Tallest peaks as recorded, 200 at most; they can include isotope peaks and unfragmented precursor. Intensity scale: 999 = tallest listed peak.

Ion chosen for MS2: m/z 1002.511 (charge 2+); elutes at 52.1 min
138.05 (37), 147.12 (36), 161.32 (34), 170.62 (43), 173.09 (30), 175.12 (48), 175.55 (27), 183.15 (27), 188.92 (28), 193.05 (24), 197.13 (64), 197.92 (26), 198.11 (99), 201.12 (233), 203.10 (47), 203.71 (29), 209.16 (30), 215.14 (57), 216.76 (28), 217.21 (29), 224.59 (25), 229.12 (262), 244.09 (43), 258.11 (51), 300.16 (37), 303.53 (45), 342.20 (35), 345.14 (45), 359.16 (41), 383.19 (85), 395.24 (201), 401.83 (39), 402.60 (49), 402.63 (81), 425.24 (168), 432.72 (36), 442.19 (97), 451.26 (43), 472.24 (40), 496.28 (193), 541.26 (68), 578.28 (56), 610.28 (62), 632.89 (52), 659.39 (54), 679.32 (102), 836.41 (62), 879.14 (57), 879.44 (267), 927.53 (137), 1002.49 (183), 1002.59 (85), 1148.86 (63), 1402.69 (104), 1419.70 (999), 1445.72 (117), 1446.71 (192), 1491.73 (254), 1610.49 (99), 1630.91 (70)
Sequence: DILTAAPSQEVSITNETSK
Certainty: 90%
Modified residues: none | Molecular formula: C84H142N22O34 | Calculated mass: 2003.0059 Da | Matched intensity: 51% | Bonds covered: 6 of 18 | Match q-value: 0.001 | Species: Schistosoma mansoni | Residues the ladder does not order: D1-I2, T4-A6, P7-V11, S12-I13, N15-K19
Peak annotations: 173.09 (int. TA); 197.13 (int. LT-H2O); 201.12 (a2); 215.14 (int. LT); 229.12 (b2); 244.09 (int. NE); 258.11 (int. QE); 342.20 (b3); 345.14 (int. SQE); 425.24 (b4-H2O); 442.19 (int. PSQE); 496.28 (b5-H2O); 541.26 (int. PSQEV); 578.28 (y5); 679.32 (y6); 879.44 (y8); 1402.69 (y13-NH3); 1419.70 (y13)

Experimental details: organism=Schistosoma mansoni. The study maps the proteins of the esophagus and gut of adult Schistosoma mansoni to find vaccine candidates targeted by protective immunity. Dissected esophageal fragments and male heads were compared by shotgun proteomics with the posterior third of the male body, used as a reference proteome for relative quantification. Experimental condition: material: esophageal fragment; time: adult, 45 days after mouse infection. For digestion, trypsin was used.